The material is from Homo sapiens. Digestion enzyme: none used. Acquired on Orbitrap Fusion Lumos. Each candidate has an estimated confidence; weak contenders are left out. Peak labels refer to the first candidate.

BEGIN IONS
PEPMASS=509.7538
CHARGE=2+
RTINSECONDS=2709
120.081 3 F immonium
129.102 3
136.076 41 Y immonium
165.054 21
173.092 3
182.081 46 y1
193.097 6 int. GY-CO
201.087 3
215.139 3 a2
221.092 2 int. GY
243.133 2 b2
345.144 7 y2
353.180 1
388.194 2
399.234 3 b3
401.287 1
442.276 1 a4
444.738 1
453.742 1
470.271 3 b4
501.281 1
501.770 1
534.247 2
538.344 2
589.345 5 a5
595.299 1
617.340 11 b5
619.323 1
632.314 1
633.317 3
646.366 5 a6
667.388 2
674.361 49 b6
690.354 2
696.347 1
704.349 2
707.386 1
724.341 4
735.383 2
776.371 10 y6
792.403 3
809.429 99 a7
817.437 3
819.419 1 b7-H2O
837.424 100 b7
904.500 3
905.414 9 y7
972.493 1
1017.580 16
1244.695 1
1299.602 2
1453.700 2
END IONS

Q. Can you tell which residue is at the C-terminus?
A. Y (tyrosine).

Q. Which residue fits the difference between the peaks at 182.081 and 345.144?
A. Measured gap 163.063 versus residue mass 163.063: a match to tyrosine (Y).

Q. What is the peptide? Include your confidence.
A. LERAFGYY - very strong